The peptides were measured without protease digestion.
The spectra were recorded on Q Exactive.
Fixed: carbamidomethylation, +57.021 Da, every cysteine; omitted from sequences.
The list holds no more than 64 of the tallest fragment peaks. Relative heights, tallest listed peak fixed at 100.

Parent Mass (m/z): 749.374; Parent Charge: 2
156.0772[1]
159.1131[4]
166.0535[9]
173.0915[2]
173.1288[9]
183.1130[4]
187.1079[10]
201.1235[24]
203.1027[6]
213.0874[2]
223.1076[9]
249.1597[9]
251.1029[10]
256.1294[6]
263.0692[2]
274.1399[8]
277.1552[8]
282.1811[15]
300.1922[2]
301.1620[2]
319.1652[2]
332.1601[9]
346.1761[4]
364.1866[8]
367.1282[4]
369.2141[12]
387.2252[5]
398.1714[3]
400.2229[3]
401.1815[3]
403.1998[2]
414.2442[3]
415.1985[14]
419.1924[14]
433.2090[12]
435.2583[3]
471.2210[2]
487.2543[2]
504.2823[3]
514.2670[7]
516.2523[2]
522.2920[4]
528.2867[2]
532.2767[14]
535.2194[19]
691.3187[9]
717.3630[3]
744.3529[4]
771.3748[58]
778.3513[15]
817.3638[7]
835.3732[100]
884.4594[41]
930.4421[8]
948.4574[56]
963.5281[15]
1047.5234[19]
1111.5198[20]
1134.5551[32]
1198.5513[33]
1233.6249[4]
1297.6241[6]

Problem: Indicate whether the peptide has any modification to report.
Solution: Yes, list oxidation on M14.

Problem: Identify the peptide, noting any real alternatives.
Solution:
- LSVSYIGSRPASNM[+15.9949] 99%

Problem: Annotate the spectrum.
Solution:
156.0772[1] [unknown]
159.1131[4] [internal SV-CO]
166.0535[9] [y1]
173.0915[2] [unknown]
173.1288[9] [a2]
183.1130[4] [b2-H2O]
187.1079[10] [internal SV]
201.1235[24] [b2]
203.1027[6] [unknown]
213.0874[2] [unknown]
223.1076[9] [internal SY-CO]
249.1597[9] [internal YI-CO]
251.1029[10] [internal SY]
256.1294[6] [internal PAS]
263.0692[2] [y2-NH3]
274.1399[8] [internal SVS]
277.1552[8] [internal YI]
282.1811[15] [b3-H2O]
300.1922[2] [b3]
301.1620[2] [internal GSR]
319.1652[2] [unknown]
332.1601[9] [unknown]
346.1761[4] [internal SYI-H2O]
364.1866[8] [internal SYI]
367.1282[4] [y3]
369.2141[12] [b4-H2O]
387.2252[5] [b4]
398.1714[3] [unknown]
400.2229[3] [unknown]
401.1815[3] [unknown]
403.1998[2] [unknown]
414.2442[3] [internal IGSR]
415.1985[14] [unknown]
419.1924[14] [unknown]
433.2090[12] [unknown]
435.2583[3] [unknown]
471.2210[2] [y5-CH4SO]
487.2543[2] [unknown]
504.2823[3] [unknown]
514.2670[7] [unknown]
516.2523[2] [unknown]
522.2920[4] [unknown]
528.2867[2] [unknown]
532.2767[14] [b5-H2O]
535.2194[19] [y5]
691.3187[9] [y6]
717.3630[3] [unknown]
744.3529[4] [unknown]
771.3748[58] [y8-CH4SO]
778.3513[15] [y7]
817.3638[7] [y8-H2O]
835.3732[100] [y8]
884.4594[41] [y9-CH4SO]
930.4421[8] [y9-H2O]
948.4574[56] [y9]
963.5281[15] [b9]
1047.5234[19] [y10-CH4SO]
1111.5198[20] [y10]
1134.5551[32] [y11-CH4SO]
1198.5513[33] [y11]
1233.6249[4] [y12-CH4SO]
1297.6241[6] [y12]

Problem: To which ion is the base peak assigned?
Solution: The m/z 835.3732 peak is y8, meaning the last 8 residues (GSRPASNM), charge 1+.

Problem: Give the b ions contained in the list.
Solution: b2, b3, b4 and b9.

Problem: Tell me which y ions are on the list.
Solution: y1, y3, y5, y6, y7, y8, y9, y10, y11 and y12.